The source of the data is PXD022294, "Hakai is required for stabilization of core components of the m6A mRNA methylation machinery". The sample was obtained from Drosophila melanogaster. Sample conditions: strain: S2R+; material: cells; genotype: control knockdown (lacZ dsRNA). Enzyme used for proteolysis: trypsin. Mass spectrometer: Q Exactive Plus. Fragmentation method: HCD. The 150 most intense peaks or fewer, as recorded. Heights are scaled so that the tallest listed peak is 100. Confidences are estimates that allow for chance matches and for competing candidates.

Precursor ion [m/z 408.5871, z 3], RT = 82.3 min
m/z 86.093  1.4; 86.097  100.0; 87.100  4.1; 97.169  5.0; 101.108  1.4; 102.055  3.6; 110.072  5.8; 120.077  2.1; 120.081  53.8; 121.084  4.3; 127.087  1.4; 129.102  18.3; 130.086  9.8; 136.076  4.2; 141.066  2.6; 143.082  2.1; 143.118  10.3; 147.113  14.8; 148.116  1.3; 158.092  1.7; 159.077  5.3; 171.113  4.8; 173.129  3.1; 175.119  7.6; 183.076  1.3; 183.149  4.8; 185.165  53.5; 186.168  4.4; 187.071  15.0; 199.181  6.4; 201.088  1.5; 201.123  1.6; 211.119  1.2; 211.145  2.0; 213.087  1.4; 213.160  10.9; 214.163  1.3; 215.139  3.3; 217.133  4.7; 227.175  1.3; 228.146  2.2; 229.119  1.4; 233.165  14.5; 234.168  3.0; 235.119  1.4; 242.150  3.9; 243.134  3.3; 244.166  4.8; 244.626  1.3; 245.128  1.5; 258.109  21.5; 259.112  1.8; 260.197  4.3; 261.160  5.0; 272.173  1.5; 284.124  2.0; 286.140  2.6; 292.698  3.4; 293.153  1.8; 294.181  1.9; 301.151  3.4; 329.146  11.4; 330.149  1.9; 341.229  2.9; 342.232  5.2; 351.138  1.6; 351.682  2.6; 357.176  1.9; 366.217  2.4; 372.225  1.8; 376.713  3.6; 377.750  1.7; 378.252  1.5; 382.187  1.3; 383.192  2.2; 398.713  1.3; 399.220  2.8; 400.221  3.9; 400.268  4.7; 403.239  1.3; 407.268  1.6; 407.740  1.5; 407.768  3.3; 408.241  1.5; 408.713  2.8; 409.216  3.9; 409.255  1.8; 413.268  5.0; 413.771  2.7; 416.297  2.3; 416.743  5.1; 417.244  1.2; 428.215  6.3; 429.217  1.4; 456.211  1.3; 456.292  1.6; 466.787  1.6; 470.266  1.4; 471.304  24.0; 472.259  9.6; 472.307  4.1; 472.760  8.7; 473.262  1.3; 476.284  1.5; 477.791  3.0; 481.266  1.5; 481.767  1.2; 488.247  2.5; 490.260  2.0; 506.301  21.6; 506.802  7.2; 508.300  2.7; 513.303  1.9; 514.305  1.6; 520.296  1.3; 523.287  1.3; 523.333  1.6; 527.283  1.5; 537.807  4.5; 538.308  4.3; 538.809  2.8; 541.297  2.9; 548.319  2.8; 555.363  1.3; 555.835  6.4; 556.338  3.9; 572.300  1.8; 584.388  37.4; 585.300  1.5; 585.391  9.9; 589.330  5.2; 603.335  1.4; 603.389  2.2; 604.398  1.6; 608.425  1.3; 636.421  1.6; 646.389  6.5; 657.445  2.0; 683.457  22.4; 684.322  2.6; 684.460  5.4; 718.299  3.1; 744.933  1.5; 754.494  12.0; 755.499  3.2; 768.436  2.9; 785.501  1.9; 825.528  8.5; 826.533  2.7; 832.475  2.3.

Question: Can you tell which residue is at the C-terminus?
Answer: Residue: lysine (K).

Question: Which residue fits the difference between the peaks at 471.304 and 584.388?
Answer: Spacing 113.084 -> leucine or isoleucine (L/I), residue mass 113.084.

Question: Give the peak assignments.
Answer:
147.113	y1 +K
244.166	y2 +P
400.268	y3 +R
471.304	y4 +A
584.388	y5 +I
292.698	y5++
683.457	y6 +V
342.232	y6++
754.494	y7 +A
377.750	y7++
825.528	y8 +A
413.268	y8++
477.791	y9++ +E
506.301	y10++ +G
555.835	y11++ +V
213.160	b2 +LV
399.220	b4 +GE
470.266	b5 +A
541.297	b6 +A
129.102	y1-H2O
130.086	y1-NH3
523.287	b6-H2O
185.165	a2
513.303	a6
143.082	internal AA
143.118	internal AV-CO
159.077	internal GE-CO
171.113	internal AV
183.076	internal EA-H2O
187.071	internal GE
201.088	internal EA
228.146	internal AR
242.150	internal AAV
258.109	internal GEA
286.140	internal VGE
329.146	internal GEAA
341.229	internal IAR
357.176	internal VGEA
86.097	immonium L/I
101.108	immonium K
102.055	immonium E
87.100	immonium L/I isotope
148.116	y1 isotope
186.168	a2 isotope
214.163	b2 isotope
259.112	internal GEA isotope
330.149	internal GEAA isotope
378.252	y7++ isotope
413.771	y8++ isotope
472.307	y4 isotope
506.802	y10++ isotope
556.338	y11++ isotope
585.391	y5 isotope
684.460	y6 isotope
755.499	y7 isotope
826.533	y8 isotope

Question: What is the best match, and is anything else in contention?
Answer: LVGEAAVIARPK
Confidence: 99%

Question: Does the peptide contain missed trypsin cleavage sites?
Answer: There are none.